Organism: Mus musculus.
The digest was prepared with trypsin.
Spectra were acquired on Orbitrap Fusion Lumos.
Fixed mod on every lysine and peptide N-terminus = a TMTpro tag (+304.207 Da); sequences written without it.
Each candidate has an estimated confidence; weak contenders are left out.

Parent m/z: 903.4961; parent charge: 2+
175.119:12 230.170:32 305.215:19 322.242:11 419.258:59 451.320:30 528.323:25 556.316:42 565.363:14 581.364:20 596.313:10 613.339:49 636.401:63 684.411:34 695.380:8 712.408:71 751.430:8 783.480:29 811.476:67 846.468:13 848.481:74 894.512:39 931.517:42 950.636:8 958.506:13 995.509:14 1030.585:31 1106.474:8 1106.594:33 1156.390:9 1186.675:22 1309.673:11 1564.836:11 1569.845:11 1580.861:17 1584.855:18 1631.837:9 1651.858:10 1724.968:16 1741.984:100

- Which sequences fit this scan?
    NHGVVM[Oxidation]PDANK: 99%

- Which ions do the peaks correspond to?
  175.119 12 unknown
230.170 32 unknown
305.215 19 whole tag
322.242 11 unknown
419.258 59 b1
451.320 30 y1
528.323 25 a2
556.316 42 b2
565.363 14 y2
581.364 20 unknown
596.313 10 b3-NH3
613.339 49 b3
636.401 63 y3
684.411 34 a4
695.380 8 b4-NH3
712.408 71 b4
751.430 8 y4
783.480 29 a5
811.476 67 b5
846.468 13 unknown
848.481 74 y5
894.512 39 b6-CH4SO
931.517 42 y6-CH4SO
950.636 8 unknown
958.506 13 b6
995.509 14 y6
1030.585 31 y7-CH4SO
1106.474 8 unknown
1106.594 33 b8-CH4SO
1156.390 9 unknown
1186.675 22 y9-CH4SO
1309.673 11 unknown
1564.836 11 unknown
1569.845 11 unknown
1580.861 17 unknown
1584.855 18 unknown
1631.837 9 unknown
1651.858 10 unknown
1724.968 16 unknown
1741.984 100 unknown

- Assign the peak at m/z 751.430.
  For m/z 751.430, the assignment is y4: the last 4 residues (DANK), charge 1+.

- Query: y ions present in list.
  y1, y2, y3, y4, y5 and y6.